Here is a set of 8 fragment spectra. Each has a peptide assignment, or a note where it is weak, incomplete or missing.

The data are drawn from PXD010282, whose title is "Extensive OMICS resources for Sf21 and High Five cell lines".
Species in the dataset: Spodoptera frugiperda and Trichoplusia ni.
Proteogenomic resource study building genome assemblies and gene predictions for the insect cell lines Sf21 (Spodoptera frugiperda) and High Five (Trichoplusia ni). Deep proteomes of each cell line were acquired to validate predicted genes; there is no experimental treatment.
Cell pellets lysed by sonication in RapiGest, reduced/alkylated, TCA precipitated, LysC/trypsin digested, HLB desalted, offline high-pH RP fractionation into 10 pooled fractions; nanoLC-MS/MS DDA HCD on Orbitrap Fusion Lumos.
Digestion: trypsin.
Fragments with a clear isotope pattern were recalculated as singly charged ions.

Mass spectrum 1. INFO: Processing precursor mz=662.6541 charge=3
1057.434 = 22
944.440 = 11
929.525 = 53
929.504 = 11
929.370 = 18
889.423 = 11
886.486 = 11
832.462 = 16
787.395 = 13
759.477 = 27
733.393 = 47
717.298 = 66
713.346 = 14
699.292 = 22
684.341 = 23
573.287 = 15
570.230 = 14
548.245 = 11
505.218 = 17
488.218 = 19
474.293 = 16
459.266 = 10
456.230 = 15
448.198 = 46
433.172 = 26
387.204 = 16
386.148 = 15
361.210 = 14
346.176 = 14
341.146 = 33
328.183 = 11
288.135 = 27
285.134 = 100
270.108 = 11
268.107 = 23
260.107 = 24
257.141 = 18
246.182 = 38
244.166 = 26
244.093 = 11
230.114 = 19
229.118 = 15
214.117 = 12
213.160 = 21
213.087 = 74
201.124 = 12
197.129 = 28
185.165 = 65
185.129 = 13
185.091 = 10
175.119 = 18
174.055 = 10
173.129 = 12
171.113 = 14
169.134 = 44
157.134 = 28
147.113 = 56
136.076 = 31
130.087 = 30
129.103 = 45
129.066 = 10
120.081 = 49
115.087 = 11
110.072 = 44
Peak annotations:
m/z 147.113: y1 +K
m/z 246.182: y2 +V
m/z 361.210: y3 +D
m/z 474.293: y4 +L
m/z 733.393: y6 +MQ
m/z 832.462: y7 +V
m/z 929.504: y8 +P
m/z 285.134: b2 +FH
m/z 448.198: b3 +Y
m/z 505.218: b4 +G
m/z 717.298: b6 +PD
m/z 929.370: b8 +PD
m/z 1057.434: b9 +Q
m/z 129.103: y1-H2O
m/z 130.087: y1-NH3
m/z 699.292: b6-H2O
m/z 257.141: a2
m/z 169.134: internal PV-CO
m/z 185.091: internal PD-CO
m/z 197.129: internal PV
m/z 201.124: internal LD-CO
m/z 213.087: internal PD
m/z 229.118: internal LD
m/z 244.093: internal DQ
m/z 260.107: internal MQ
m/z 270.108: internal GPD
m/z 341.146: internal PDQ
m/z 433.172: internal YGPD
m/z 456.230: internal QPVM
m/z 488.218: internal MQLD
m/z 684.341: internal PVMQLD
m/z 110.072: imm(H)
m/z 120.081: imm(F)
m/z 136.076: imm(Y)
Interpretation: FHYGPDPDQPVMQLDVK, 0.99
Bonds covered: 12 of 16; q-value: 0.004; Termini: one end was not made by the enzyme

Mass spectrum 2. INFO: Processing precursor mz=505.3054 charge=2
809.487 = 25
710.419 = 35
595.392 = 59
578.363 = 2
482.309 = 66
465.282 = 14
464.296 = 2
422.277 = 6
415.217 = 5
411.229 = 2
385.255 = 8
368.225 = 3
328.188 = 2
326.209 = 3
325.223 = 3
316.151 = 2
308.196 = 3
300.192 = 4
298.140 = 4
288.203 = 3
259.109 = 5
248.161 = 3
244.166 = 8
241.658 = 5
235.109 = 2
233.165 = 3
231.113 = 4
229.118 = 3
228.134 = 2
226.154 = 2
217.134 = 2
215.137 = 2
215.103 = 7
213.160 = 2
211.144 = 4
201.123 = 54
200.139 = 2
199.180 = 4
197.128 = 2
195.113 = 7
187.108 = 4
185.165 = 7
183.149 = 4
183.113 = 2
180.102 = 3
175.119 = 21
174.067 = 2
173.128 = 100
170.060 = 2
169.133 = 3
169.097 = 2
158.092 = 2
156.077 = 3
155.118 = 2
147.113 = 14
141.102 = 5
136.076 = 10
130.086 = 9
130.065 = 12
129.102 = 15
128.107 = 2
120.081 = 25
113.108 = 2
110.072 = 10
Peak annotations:
m/z 175.119: y1 +R
m/z 288.203: y2 +L
m/z 385.255: y3 +P
m/z 482.309: y4 +P
m/z 241.658: y4++
m/z 595.392: y5 +L
m/z 710.419: y6 +D
m/z 809.487: y7 +V
m/z 201.123: b2 +SL
m/z 300.192: b3 +V
m/z 415.217: b4 +D
m/z 158.092: y1-NH3
m/z 368.225: y3-NH3
m/z 464.296: y4-H2O
m/z 465.282: y4-NH3
m/z 578.363: y5-NH3
m/z 183.113: b2-H2O
m/z 173.128: a2
m/z 183.149: internal LP-CO
m/z 185.165: internal LV-CO
m/z 187.108: internal VD-CO
m/z 195.113: internal PP
m/z 211.144: internal LP
m/z 213.160: internal LV
m/z 215.103: internal VD
m/z 229.118: internal DL
m/z 308.196: internal LPP
m/z 328.188: internal LVD
Interpretation: SLVDLPPLR, 0.99
Bonds covered: 7 of 8; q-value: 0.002; Termini: one end was not made by the enzyme

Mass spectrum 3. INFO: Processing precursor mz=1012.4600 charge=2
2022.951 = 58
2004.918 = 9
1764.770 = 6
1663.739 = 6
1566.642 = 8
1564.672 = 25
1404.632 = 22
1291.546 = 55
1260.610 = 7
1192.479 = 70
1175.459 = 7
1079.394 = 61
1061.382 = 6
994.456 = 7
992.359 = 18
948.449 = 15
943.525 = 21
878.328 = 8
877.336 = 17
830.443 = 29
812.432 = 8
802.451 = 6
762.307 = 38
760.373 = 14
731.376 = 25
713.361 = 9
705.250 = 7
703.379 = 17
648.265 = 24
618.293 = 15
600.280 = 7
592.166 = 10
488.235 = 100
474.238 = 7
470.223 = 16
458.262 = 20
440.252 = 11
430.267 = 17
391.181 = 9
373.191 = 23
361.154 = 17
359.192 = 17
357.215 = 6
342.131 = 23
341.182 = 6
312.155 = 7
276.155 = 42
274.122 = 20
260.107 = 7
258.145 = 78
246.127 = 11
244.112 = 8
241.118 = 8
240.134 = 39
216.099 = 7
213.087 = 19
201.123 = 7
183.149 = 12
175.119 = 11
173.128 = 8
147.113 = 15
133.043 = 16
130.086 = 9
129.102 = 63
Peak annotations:
m/z 147.113: y1 +K
m/z 276.155: y2 +E
m/z 391.181: y3 +D
m/z 488.235: y4 +P
m/z 648.265: y5 +C[Carbamidomethyl]
m/z 762.307: y6 +N
m/z 877.336: y7 +D
m/z 992.359: y8 +D
m/z 1079.394: y9 +S
m/z 1192.479: y10 +L
m/z 1291.546: y11 +V
m/z 1404.632: y12 +I
m/z 1564.672: y13 +C[Carbamidomethyl]
m/z 1663.739: y14 +V
m/z 1764.770: y15 +T
m/z 258.145: b2 +KE
m/z 359.192: b3 +T
m/z 458.262: b4 +V
m/z 618.293: b5 +C[Carbamidomethyl]
m/z 731.376: b6 +I
m/z 830.443: b7 +V
m/z 943.525: b8 +L
m/z 1260.610: b11 +SDD
m/z 129.102: y1-H2O
m/z 130.086: y1-NH3
m/z 470.223: y4-H2O
m/z 1061.382: y9-H2O
m/z 1175.459: y10-NH3
m/z 240.134: b2-H2O
m/z 241.118: b2-NH3
m/z 341.182: b3-H2O
m/z 440.252: b4-H2O
m/z 600.280: b5-H2O
m/z 713.361: b6-H2O
m/z 812.432: b7-H2O
m/z 430.267: a4
m/z 703.379: a6
m/z 802.451: a7
m/z 173.128: internal TV-CO
m/z 201.123: internal TV
m/z 213.087: internal PD
m/z 246.127: internal C[Carbamidomethyl]I-CO
m/z 260.107: internal VC[Carbamidomethyl]
m/z 274.122: internal C[Carbamidomethyl]I
m/z 342.131: internal PDE
m/z 361.154: internal TVC[Carbamidomethyl]
m/z 373.191: internal VC[Carbamidomethyl]I
m/z 474.238: internal TVC[Carbamidomethyl]I
m/z 133.043: imm(C(cam))
Interpretation: KETVC[Carbamidomethyl]IVLSDDNC[Carbamidomethyl]PDEK selected as M+2, 0.90; EKTVC[Carbamidomethyl]IVLSDDNC[Carbamidomethyl]PDEK selected as M+2, 0.05
Bonds covered: 15 of 16; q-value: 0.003

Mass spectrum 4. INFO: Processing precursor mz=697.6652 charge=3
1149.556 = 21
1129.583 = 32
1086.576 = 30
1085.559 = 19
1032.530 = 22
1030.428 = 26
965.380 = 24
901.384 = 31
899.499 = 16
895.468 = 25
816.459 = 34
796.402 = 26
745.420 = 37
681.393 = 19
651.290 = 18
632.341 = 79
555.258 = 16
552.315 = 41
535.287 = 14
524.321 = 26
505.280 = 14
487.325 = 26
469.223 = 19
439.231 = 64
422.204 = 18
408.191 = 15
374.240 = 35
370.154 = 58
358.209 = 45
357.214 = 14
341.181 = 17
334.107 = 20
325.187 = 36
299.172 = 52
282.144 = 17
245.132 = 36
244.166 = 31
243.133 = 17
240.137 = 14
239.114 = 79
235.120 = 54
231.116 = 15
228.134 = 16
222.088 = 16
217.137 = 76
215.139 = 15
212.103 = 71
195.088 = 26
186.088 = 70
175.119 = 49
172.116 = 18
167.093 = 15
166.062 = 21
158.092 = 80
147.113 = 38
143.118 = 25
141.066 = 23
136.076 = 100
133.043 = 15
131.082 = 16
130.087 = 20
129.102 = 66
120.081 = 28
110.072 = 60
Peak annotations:
m/z 147.113: y1 +K
m/z 131.082: y2++ +N
m/z 358.209: y3 +P
m/z 505.280: y4 +F
m/z 796.402: y6 +YQ
m/z 895.468: y7 +V
m/z 1032.530: y8 +H
m/z 1129.583: y9 +P
m/z 239.114: b2 +TH
m/z 370.154: b3 +M
m/z 469.223: b4 +V
m/z 129.102: y1-H2O
m/z 130.087: y1-NH3
m/z 341.181: y3-NH3
m/z 110.072: imm(H)
m/z 120.081: imm(F)
m/z 136.076: imm(Y)
Interpretation: THMVYVDDPHVYQFPNK selected as M+1, 0.99
Bonds covered: 11 of 16; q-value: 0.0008

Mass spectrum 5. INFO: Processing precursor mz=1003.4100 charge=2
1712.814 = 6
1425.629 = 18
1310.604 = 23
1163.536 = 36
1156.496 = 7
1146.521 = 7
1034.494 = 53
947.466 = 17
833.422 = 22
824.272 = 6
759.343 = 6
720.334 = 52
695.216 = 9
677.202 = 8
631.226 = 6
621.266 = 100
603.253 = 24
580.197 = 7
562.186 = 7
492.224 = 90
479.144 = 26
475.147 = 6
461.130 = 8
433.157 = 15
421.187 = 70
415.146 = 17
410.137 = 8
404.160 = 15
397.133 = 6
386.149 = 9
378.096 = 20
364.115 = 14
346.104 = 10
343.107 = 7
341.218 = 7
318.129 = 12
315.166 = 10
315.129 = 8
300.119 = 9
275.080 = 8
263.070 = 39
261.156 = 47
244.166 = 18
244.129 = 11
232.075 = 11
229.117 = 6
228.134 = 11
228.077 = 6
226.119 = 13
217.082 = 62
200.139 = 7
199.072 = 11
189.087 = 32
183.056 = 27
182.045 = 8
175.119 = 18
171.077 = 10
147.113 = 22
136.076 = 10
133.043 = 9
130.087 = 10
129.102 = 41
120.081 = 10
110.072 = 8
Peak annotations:
m/z 147.113: y1 +K
m/z 261.156: y2 +N
m/z 421.187: y3 +C[Carbamidomethyl]
m/z 492.224: y4 +A
m/z 621.266: y5 +E
m/z 720.334: y6 +V
m/z 833.422: y7 +L
m/z 947.466: y8 +N
m/z 1034.494: y9 +S
m/z 1163.536: y10 +E
m/z 1310.604: y11 +F
m/z 1425.629: y12 +D
m/z 217.082: b2 +SE
m/z 318.129: b3 +T
m/z 433.157: b4 +D
m/z 580.197: b5 +M[Oxidation]
m/z 695.216: b6 +D
m/z 129.102: y1-H2O
m/z 130.087: y1-NH3
m/z 244.129: y2-NH3
m/z 404.160: y3-NH3
m/z 603.253: y5-H2O
m/z 199.072: b2-H2O
m/z 300.119: b3-H2O
m/z 415.146: b4-H2O
m/z 562.186: b5-H2O
m/z 677.202: b6-H2O
m/z 824.272: b7-H2O
m/z 189.087: a2
m/z 200.139: internal NL-CO
m/z 228.134: internal NL
m/z 229.117: internal VE
m/z 232.075: internal AC[Carbamidomethyl]
m/z 263.070: internal DM[Oxidation]
m/z 275.080: internal C[Carbamidomethyl]N
m/z 315.166: internal SNL
m/z 346.104: internal TDM[Oxidation]-H2O
m/z 364.115: internal TDM[Oxidation]
m/z 378.096: internal DM[Oxidation]D
m/z 410.137: internal M[Oxidation]DF
m/z 479.144: internal TDM[Oxidation]D
m/z 120.081: imm(F)
m/z 133.043: imm(C(cam))
Interpretation: SETDM[Oxidation]DFESNLVEAC[Carbamidomethyl]NK selected as M+1, 0.99
Bonds covered: 15 of 16; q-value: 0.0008

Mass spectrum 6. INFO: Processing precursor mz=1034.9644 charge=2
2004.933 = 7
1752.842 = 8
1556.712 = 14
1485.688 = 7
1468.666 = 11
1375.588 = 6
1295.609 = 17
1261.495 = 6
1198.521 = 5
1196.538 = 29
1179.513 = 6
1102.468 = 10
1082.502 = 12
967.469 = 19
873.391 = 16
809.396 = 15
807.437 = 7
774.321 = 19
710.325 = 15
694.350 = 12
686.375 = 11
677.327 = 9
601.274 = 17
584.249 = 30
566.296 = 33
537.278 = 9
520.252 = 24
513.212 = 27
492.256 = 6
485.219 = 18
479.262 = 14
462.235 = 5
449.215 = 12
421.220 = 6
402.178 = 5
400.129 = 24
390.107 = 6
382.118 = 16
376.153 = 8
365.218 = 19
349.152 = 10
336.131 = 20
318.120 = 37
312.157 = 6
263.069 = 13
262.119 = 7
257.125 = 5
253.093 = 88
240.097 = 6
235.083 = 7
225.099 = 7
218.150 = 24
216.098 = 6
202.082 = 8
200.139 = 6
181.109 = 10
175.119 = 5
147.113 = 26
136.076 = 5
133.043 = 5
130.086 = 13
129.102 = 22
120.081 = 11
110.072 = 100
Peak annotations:
m/z 147.113: y1 +K
m/z 218.150: y2 +A
m/z 365.218: y3 +F
m/z 479.262: y4 +N
m/z 566.296: y5 +S
m/z 694.350: y6 +Q
m/z 807.437: y7 +L
m/z 967.469: y8 +C[Carbamidomethyl]
m/z 1082.502: y9 +D
m/z 1196.538: y10 +N
m/z 1295.609: y11 +V
m/z 1485.688: y12 +W[Trp->Kynurenin]
m/z 1556.712: y13 +A
m/z 253.093: b2 +HD
m/z 400.129: b3 +M[Oxidation]
m/z 513.212: b4 +L
m/z 584.249: b5 +A
m/z 774.321: b6 +W[Trp->Kynurenin]
m/z 873.391: b7 +V
m/z 1102.468: b9 +ND
m/z 1375.588: b11 +C[Carbamidomethyl]L
m/z 129.102: y1-H2O
m/z 130.086: y1-NH3
m/z 200.139: y2-H2O
m/z 462.235: y4-NH3
m/z 677.327: y6-NH3
m/z 1179.513: y10-NH3
m/z 1468.666: y12-NH3
m/z 1752.842: y15-CH4SO
m/z 235.083: b2-H2O
m/z 336.131: b3-CH4SO
m/z 382.118: b3-H2O
m/z 449.215: b4-CH4SO
m/z 520.252: b5-CH4SO
m/z 710.325: b6-CH4SO
m/z 809.396: b7-CH4SO
m/z 485.219: b8-H2O++
m/z 225.099: a2
m/z 202.082: internal SN
m/z 216.098: internal QS
m/z 262.119: internal AW[Trp->Kynurenin]
m/z 263.069: internal DM[Oxidation]
m/z 349.152: internal SNF
m/z 376.153: internal DM[Oxidation]L
m/z 390.107: internal NDC[Carbamidomethyl]
m/z 402.178: internal C[Carbamidomethyl]LQ
m/z 110.072: imm(H)
m/z 120.081: imm(F)
m/z 133.043: imm(C(cam))
Interpretation: HDM[Oxidation]LAW[Trp->Kynurenin]VNDC[Carbamidomethyl]LQSNFAK, 0.90
Bonds covered: 15 of 16; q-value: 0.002

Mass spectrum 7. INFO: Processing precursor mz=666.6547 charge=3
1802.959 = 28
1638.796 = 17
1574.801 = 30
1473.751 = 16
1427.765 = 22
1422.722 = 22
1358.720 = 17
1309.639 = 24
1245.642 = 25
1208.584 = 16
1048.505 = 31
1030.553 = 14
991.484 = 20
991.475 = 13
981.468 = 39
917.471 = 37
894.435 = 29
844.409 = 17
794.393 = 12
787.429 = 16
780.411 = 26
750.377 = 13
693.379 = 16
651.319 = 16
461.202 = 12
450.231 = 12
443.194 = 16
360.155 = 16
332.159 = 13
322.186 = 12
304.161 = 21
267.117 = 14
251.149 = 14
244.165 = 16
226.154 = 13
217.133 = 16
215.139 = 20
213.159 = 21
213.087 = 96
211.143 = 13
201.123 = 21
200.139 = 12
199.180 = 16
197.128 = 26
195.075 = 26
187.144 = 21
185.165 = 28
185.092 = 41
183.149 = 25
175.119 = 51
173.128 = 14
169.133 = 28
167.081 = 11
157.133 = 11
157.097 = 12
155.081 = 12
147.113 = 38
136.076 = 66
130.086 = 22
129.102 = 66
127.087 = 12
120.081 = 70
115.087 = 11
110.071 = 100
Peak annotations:
m/z 175.119: y1 +R
m/z 844.409: y7
m/z 981.468: y8 +H
m/z 1208.584: y11 +GGI
m/z 1309.639: y12 +T
m/z 1422.722: y13 +L
m/z 1638.796: y15 +TD
m/z 213.087: b2 +[Formyl]-SP
m/z 360.155: b3 +F
m/z 461.202: b4 +T
m/z 693.379: y6-CH4SO
m/z 780.411: y7-CH4SO
m/z 917.471: y8-CH4SO
m/z 1030.553: y9-CH4SO
m/z 1245.642: y12-CH4SO
m/z 1358.720: y13-CH4SO
m/z 1473.751: y14-CH4SO
m/z 1574.801: y15-CH4SO
m/z 195.075: b2-H2O
m/z 443.194: b4-H2O
m/z 185.092: a2
m/z 332.159: a3
m/z 110.071: imm(H)
m/z 120.081: imm(F)
Interpretation: [Formyl]-SPFTDLTGGIHSHQM[Oxidation]LGR, 0.85
Bonds covered: 9 of 17; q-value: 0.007

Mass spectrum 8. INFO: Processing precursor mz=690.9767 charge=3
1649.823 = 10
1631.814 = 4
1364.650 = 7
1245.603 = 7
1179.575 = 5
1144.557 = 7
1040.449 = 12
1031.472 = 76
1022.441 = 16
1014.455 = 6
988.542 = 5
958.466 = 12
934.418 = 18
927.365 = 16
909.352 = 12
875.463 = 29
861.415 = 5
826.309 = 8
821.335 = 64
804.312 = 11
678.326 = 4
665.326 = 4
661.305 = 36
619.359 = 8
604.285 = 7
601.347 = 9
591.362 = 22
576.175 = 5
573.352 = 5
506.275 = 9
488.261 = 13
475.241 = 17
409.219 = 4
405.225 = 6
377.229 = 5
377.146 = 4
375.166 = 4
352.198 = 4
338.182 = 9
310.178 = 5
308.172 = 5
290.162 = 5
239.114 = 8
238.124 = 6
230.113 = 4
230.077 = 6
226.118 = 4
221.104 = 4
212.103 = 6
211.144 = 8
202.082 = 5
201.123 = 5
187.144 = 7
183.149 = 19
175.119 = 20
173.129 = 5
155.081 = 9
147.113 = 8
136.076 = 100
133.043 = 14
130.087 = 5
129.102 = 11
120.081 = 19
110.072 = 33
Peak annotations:
m/z 175.119: y1 +R
m/z 338.182: y2 +Y
m/z 475.241: y3 +H
m/z 238.124: y3++
m/z 604.285: y4 +E
m/z 661.305: y5 +G
m/z 821.335: y6 +C[Carbamidomethyl]
m/z 934.418: y7 +L
m/z 1031.472: y8 +P
m/z 1144.557: y9 +I
m/z 1245.603: y10 +T
m/z 1649.823: y14
m/z 576.175: b5
m/z 927.365: b8 +LHT
m/z 1040.449: b9 +I
m/z 804.312: y6-NH3
m/z 1014.455: y8-NH3
m/z 1364.650: y11-H2O
m/z 1631.814: y14-H2O
m/z 909.352: b8-H2O
m/z 1022.441: b9-H2O
m/z 155.081: internal PG
m/z 183.149: internal IP-CO
m/z 211.144: internal IP
m/z 221.104: internal HT-H2O
m/z 239.114: internal HT
m/z 308.172: internal GLH
m/z 352.198: internal LHT
m/z 405.225: internal PGLH
m/z 409.219: internal GLHT
m/z 506.275: internal PGLHT
m/z 619.359: internal PGLHTI
m/z 110.072: imm(H)
m/z 133.043: imm(C(cam))
m/z 136.076: imm(Y)
Interpretation: C[Pyro-carbamidomethyl]DYPGLHTIPLC[Carbamidomethyl]GEHYR, 0.70